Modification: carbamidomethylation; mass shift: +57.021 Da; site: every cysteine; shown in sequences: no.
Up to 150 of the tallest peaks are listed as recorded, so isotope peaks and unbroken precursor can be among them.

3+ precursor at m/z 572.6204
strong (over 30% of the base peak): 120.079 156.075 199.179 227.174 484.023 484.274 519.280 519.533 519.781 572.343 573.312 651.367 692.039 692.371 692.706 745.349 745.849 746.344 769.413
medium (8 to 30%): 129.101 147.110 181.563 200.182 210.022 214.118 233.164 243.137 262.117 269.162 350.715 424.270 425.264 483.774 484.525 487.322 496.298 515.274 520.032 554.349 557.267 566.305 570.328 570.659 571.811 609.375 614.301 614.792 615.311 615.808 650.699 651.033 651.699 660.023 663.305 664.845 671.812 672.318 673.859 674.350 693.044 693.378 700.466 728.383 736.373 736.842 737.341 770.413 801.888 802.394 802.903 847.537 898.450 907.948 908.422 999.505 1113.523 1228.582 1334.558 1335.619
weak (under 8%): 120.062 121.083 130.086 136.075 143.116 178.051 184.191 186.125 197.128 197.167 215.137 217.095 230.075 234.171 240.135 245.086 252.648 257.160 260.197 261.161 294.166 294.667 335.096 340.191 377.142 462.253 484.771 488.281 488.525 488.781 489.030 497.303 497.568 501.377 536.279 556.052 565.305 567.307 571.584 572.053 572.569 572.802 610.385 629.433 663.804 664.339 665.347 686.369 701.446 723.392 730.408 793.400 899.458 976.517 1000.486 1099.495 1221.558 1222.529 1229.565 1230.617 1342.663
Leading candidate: LLFNDNTECLARLH - very strong, 99%
Modifications: only the fixed ones | Elemental formula: C74H118N22O23S | Error: -3.9 ppm | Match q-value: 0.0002 | From protein: Lactotransferrin (LTF, P02788) | Taxon: Homo sapiens | Order not fixed by the main ion series: none
Marked peaks:
120.079	Imm-F
121.083	Imm-F iso1
156.075	y1
199.179	a2
200.182	a2 iso1
227.174	b2
233.164	internal-LF-CO
261.161	internal-LF
262.117	internal-FN
269.162	y2
377.142	internal-FND
425.264	y3
488.281	b4
496.298	y4
497.303	y4 iso1
557.267	y9 2+
609.375	y5
614.792	y10 2+
663.305	y11-NH3 2+
663.804	y11-NH3 2+ iso1
671.812	y11 2+
672.318	y11 2+ iso1
736.842	y12-NH3 2+
737.341	y12-NH3 2+ iso1
745.349	y12 2+
745.849	y12 2+ iso1
746.344	y12 2+ iso2
769.413	y6
770.413	y6 iso1
801.888	y13 2+
802.394	y13 2+ iso1
898.450	y7
899.458	y7 iso1
999.505	y8
1228.582	y10

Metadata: The origin of the sample is Homo sapiens. Sample details: material: tear fluid; extract: endogenous peptides (10 kDa filtrate). Was there a digestion step? No, the peptides were measured without protease treatment. Acquisition: HCD on Orbitrap Eclipse.